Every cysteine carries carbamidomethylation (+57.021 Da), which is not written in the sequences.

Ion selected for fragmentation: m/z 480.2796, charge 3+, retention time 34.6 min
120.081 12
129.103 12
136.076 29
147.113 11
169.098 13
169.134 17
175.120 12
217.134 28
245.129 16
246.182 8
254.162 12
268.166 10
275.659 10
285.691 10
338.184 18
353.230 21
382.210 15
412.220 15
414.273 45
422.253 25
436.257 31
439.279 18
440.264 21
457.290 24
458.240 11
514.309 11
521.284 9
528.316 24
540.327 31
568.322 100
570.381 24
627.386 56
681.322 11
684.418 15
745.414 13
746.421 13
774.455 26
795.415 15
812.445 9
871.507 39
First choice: RPVSQPFVNPAVK (99%)
Cleavages seen: 10 of 12 | Residues the ladder does not order: R1-P2, P10-A11
Fragment assignments: 147.113 = y1; 246.182 = y2; 414.273 = y4; 528.316 = y5; 627.386 = y6; 774.455 = y7; 871.507 = y8; 436.257 = y8++; 254.162 = b2; 353.230 = b3; 440.264 = b4; 568.322 = b5; 812.445 = b7; 129.103 = y1-H2O; 422.253 = b4-H2O; 275.659 = b5-H2O++; 795.415 = b7-NH3; 540.327 = a5; 169.098 = internal PA; 217.134 = internal PF-CO; 245.129 = internal PF; 268.166 = internal PAV; 382.210 = internal VNPA; 412.220 = internal PVSQ; 458.240 = internal PFVN; 120.081 = Imm-F

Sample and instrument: Sample origin: Homo sapiens. The technique used to fragment the peptides was HCD.